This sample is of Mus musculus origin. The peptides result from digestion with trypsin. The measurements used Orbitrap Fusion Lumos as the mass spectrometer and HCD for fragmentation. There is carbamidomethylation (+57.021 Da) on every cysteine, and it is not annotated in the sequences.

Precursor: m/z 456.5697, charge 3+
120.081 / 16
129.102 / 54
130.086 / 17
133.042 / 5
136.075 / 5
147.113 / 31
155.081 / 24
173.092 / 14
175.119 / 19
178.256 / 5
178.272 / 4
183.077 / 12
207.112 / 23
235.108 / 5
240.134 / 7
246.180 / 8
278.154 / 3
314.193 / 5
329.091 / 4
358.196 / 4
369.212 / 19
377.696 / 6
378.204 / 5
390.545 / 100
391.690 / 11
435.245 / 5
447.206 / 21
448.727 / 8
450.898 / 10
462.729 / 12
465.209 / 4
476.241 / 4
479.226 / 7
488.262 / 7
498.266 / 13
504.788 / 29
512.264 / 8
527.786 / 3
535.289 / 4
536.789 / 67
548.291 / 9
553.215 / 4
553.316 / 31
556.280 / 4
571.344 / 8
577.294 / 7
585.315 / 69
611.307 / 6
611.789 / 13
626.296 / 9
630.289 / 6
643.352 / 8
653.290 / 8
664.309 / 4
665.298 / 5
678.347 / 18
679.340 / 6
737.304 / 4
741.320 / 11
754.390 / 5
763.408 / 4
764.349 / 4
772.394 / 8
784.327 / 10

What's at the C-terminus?
K, lysine.

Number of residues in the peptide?
It contains 11 residues.

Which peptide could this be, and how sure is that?
KQLEKDFNSMK 99%

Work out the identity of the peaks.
[(120.081, "b2-H2O(2+)"), (129.102, "y1-H2O"), (130.086, "y1-NH3"), (147.113, "y1"), (240.134, "b2-NH3"), (278.154, "y2"), (314.193, "b5(2+)"), (450.898, "precursor-NH3(3+)"), (479.226, "y4"), (556.280, "y9(2+)"), (611.307, "b10(2+)"), (611.789, "y10-NH3(2+)"), (626.296, "y5"), (741.320, "y6")]

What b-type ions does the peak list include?
b5 and b10.